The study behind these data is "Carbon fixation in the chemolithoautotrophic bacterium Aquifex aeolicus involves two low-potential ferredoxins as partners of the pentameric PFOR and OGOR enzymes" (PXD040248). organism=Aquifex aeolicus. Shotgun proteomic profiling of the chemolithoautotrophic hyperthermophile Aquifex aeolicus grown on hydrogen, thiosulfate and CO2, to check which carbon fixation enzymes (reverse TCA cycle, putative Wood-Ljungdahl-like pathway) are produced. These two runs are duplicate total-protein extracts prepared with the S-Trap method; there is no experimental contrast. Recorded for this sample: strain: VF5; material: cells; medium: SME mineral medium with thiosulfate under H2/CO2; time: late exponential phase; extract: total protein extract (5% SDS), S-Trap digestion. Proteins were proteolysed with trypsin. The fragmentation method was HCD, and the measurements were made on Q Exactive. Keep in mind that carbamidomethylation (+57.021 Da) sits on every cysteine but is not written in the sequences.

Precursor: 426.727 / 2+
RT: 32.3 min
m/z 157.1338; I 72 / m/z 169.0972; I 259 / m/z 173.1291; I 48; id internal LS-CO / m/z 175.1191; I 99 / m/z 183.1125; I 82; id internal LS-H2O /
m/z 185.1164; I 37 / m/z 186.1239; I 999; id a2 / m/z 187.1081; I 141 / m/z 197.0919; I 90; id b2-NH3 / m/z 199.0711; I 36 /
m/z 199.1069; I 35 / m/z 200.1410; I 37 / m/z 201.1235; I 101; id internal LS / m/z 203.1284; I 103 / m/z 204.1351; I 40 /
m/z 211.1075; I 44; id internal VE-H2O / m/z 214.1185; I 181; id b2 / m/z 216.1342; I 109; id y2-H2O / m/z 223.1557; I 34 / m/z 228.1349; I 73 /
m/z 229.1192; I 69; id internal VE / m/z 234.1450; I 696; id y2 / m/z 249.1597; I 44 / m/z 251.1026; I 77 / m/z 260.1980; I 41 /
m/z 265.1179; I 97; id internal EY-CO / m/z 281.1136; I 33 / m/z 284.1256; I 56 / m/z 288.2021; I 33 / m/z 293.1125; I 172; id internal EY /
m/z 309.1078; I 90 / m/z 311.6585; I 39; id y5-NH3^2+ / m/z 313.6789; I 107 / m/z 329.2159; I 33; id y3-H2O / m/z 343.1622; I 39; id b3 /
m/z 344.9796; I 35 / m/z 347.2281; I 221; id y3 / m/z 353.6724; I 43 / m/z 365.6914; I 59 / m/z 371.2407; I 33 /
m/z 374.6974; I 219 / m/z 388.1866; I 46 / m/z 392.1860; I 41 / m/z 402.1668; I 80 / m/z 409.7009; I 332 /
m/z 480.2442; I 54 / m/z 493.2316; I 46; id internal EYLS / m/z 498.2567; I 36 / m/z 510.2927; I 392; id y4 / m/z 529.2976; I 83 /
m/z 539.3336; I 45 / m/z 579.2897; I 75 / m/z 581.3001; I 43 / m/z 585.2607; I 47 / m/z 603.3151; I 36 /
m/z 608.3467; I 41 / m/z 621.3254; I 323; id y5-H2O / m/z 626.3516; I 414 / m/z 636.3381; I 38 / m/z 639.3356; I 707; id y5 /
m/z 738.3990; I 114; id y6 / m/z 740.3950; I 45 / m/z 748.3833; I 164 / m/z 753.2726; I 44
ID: NVEYLSK, 99%
Modified residues: none
Theoretical neutral mass: 851.4389 Da
Share of listed intensity explained: 57%
Cleavages seen: 5 of 6
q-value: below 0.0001
Source protein: Thiol:disulfide interchange protein (dsbC, O67863)
Location: 200-206
Species: Aquifex aeolicus
Neutral mass: 851.439 Da
Order not fixed by the main ion series: S6-K7